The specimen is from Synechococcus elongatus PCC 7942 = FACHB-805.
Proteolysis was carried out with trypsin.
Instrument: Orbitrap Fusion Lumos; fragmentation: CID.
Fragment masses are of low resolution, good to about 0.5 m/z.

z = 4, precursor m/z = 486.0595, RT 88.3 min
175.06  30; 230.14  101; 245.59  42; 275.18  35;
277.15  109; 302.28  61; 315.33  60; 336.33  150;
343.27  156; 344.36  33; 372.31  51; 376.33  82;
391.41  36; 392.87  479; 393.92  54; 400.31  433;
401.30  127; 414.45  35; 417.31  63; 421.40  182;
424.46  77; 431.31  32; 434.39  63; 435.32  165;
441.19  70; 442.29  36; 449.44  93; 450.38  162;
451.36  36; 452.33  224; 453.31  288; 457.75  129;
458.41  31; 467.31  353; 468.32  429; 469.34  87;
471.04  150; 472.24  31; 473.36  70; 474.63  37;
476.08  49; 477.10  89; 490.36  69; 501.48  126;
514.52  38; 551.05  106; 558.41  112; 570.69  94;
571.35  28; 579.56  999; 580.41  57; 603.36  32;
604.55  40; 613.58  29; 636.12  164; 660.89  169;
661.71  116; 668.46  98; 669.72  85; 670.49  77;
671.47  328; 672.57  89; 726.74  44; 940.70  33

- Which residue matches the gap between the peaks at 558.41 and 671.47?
  The residue matching the gap of 113.06 is leucine or isoleucine (L/I), residue mass 113.08.

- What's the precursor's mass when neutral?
  Neutral mass: 1940.209 Da; formula: (m/z − 1.00728) × 4.

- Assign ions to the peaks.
  376.33 is y1 +K[+229.1629] | 490.36 is y2 +N | 603.36 is y3 +I | 302.28 is y3++ | 457.75 is y6++ +PTL | 501.48 is y7++ +S | 551.05 is y8++ +V | 579.56 is y9++ +G | 636.12 is y10++ +L | 343.27 is b1 +[+229.1629]-L | 558.41 is b3 +SQ | 671.47 is b4 +L | 392.87 is b5++ +L | 940.70 is b7 +GV | 471.04 is b7++ | 514.52 is b8++ +S | 613.58 is b10++ +PT | 473.36 is y2-NH3 | 660.89 is b11-H2O++ | 315.33 is a1 | 672.57 is b4 iso1

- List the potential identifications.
  [+229.1629]-LSQLLGVSPTLINK[+229.1629]
Confidence: 99%

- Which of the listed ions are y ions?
  y1, y2, y3, y6, y7, y8, y9 and y10.

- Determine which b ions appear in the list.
  b1, b3, b4, b5, b7, b8 and b10.

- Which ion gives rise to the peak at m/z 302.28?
  That peak, m/z 302.28, is y3++: the last 3 residues (INK), charge 2+.